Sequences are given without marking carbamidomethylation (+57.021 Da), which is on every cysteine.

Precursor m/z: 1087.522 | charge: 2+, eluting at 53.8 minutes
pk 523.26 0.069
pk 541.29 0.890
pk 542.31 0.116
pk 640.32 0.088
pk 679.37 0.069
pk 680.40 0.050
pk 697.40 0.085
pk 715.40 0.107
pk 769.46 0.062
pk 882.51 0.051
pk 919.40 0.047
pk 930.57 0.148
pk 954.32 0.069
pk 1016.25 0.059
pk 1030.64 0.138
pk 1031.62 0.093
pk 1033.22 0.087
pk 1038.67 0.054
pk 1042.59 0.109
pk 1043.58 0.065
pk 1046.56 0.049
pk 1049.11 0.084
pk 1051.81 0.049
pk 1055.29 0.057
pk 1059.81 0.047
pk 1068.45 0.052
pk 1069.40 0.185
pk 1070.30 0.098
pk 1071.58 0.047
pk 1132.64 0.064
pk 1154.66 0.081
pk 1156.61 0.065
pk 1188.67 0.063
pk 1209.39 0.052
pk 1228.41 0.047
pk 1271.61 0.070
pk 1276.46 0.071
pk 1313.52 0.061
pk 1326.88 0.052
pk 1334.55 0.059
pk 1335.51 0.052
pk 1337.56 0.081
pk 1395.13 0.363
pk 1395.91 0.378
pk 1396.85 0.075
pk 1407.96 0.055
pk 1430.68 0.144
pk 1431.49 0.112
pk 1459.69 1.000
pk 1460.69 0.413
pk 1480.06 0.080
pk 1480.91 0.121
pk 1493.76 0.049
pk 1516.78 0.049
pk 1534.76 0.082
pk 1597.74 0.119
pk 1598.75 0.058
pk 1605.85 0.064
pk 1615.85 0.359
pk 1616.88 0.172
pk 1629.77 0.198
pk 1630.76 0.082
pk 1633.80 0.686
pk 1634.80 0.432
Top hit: WASSLGLPDDSYLEVPPDGR (90%)
Formula: C97H144N24O33; Monoisotopic mass: 2173.0328 Da; Intensity explained: 58%; Backbone bonds with an ion: 7 of 19; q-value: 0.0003; Protein match: Alpha-2-macroglobulin domain-containing protein (CHLRE_16g677205v5, A0A2K3CVV5); Organism: Chlamydomonas reinhardtii; Neutral mass: 2173.029 Da; Order not shown by the fragments: W1-L5, G6-L7, P8-D10, S11-Y12, P16-R20
Marked peaks: 523.26 = y5-H2O, 541.29 = y5, 542.31 = y5 13C, 640.32 = y6, 697.40 = b7-H2O, 715.40 = b7, 769.46 = y7, 882.51 = y8, 1042.59 = b10, 1043.58 = b10 13C, 1132.64 = y10, 1459.69 = y13, 1460.69 = y13 13C, 1516.78 = b14-H2O, 1534.76 = b14, 1605.85 = a15, 1615.85 = b15-H2O, 1616.88 = b15-H2O 13C, 1629.77 = y15, 1630.76 = y15 13C, 1633.80 = b15, 1634.80 = b15 13C

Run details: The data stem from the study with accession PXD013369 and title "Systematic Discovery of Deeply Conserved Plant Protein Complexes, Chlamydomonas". The sample analysed here came from Chlamydomonas reinhardtii. Sample details: run type: fraction series; material: whole cells; fraction: 50. Proteins were subjected to digestion with trypsin. Fragmentation was carried out by CID. Fragment masses are of low resolution, good to about 0.5 m/z.